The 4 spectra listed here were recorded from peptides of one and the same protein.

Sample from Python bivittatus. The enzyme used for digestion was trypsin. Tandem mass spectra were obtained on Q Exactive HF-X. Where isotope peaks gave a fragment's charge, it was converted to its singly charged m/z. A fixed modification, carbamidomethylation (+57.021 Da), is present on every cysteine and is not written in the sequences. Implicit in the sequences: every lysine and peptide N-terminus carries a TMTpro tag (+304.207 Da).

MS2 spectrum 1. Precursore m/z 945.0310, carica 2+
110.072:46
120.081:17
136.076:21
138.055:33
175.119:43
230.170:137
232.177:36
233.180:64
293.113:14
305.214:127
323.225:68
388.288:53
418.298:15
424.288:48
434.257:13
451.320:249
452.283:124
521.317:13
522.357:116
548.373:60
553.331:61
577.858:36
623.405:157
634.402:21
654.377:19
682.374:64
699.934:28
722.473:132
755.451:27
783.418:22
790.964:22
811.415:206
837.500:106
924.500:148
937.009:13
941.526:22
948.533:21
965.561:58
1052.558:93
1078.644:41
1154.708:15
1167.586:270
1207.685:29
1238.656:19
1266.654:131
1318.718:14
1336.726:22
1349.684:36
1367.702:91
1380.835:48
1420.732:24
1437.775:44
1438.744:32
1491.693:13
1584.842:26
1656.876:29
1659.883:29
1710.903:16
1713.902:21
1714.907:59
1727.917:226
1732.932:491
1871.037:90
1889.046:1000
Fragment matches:
  120.081 F immonium
  305.214 cleaved tag
  424.288 a1
  451.320 y1
  452.283 b1
  522.357 y2
  553.331 b2
  623.405 y3
  654.377 a3
  682.374 b3
  722.473 y4
  783.418 a4
  811.415 b4
  837.500 y5
  924.500 b5
  948.533 y6-NH3
  965.561 y6
  1052.558 b6
  1078.644 y7
  1167.586 b7
  1207.685 y8
  1238.656 a8
  1266.654 b8
  1318.718 y9-H2O
  1336.726 y9
  1349.684 b9-H2O
  1367.702 b9
  1420.732 b10-H2O
  1437.775 y10
  1438.744 b10
  1889.046 p
Best candidate: FTQ(+0.98)ELQDVTAK, probability 99%

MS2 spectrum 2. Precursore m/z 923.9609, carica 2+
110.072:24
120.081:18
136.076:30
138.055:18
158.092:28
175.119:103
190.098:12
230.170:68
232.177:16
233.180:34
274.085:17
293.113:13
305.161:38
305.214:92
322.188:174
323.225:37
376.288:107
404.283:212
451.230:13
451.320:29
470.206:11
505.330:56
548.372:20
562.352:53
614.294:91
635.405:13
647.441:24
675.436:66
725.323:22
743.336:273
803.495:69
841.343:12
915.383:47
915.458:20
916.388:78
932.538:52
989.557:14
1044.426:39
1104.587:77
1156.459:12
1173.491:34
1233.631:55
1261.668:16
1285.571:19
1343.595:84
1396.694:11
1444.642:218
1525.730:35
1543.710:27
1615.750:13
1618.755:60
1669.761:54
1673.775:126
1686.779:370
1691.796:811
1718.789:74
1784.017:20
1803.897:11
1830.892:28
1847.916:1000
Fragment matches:
  120.081 F immonium
  136.076 Y immonium
  158.092 y1-NH3
  175.119 y1
  305.161 y2-NH3
  305.214 cleaved tag
  322.188 y2
  376.288 a1
  404.283 b1
  451.230 y3
  505.330 b2
  562.352 b3
  614.294 y4
  647.441 a4
  675.436 b4
  725.323 y5-H2O
  743.336 y5
  803.495 b5
  841.343 y6-NH3
  915.383 y7
  932.538 b6
  989.557 b7
  1044.426 y8
  1104.587 b8
  1233.631 b9
  1285.571 y10
  1396.694 b10
  1525.730 b11
Best candidate: VTGLQEGN(+0.98)EYEFR, probability 99%

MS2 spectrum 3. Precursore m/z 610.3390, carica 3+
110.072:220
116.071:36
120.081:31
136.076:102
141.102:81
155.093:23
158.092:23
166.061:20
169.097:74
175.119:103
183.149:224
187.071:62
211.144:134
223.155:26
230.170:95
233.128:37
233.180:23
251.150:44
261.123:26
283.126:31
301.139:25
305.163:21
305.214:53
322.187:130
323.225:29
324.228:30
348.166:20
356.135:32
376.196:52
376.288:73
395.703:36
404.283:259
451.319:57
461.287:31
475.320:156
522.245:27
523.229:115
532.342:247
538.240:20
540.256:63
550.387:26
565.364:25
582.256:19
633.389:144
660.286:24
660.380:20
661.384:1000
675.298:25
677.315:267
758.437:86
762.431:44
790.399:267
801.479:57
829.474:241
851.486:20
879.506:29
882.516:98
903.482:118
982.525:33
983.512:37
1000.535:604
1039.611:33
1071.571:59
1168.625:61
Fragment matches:
  110.072 H immonium
  120.081 F immonium
  141.102 internal-PA-CO
  158.092 y1-NH3
  169.097 internal-PA
  175.119 y1
  183.149 internal-PI-CO
  187.071 internal-GE
  211.144 internal-PI
  223.155 internal-IH-CO
  251.150 internal-IH
  305.163 y2-NH3
  305.214 cleaved tag
  322.187 y2
  324.228 internal-PII
  356.135 internal-HW(+31.99)
  376.288 a1
  395.703 y5^2
  404.283 b1
  461.287 internal-PIIH
  475.320 b2
  522.245 y3-H2O
  523.229 y3-NH3
  532.342 b3
  540.256 y3
  633.389 a4
  660.286 y4-NH3
  661.384 b4
  677.315 y4
  758.437 b5
  790.399 y5
  801.479 a6
  829.474 b6
  903.482 y6
  983.512 y7-NH3
  1000.535 y7
  1039.611 b8
  1071.571 y8
  1168.625 y9
Best candidate: VAGEPAPIIHW(+31.99)FR, probability 90%

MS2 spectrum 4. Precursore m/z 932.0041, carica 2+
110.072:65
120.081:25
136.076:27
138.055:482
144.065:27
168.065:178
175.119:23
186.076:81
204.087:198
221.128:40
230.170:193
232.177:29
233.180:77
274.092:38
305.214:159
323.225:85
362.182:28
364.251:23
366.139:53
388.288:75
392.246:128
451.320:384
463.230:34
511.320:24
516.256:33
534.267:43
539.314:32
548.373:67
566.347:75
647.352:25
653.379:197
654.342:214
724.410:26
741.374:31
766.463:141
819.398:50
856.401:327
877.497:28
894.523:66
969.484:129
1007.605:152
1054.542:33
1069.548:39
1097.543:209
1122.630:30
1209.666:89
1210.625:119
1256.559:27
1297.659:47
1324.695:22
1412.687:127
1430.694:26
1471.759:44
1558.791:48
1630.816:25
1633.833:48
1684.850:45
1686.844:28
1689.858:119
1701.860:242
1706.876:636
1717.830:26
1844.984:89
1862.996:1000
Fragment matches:
  120.081 F immonium
  305.214 cleaved tag
  364.251 a1
  392.246 b1
  451.320 y1
  511.320 a2
  539.314 b2
  566.347 y2
  653.379 y3
  654.342 b3
  741.374 b4
  766.463 y4
  856.401 b5
  877.497 y5-NH3
  894.523 y5
  969.484 b6
  1007.605 y6
  1069.548 a7
  1097.543 b7
  1122.630 y7
  1209.666 y8
  1210.625 b8
  1297.659 b9
  1324.695 y9
  1412.687 b10
  1471.759 y10
  1862.996 p
Best candidate: SFN(+0.98)SDLQLSDK, probability 99%

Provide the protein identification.
Titin (TTN, A0A9F5I8Y1).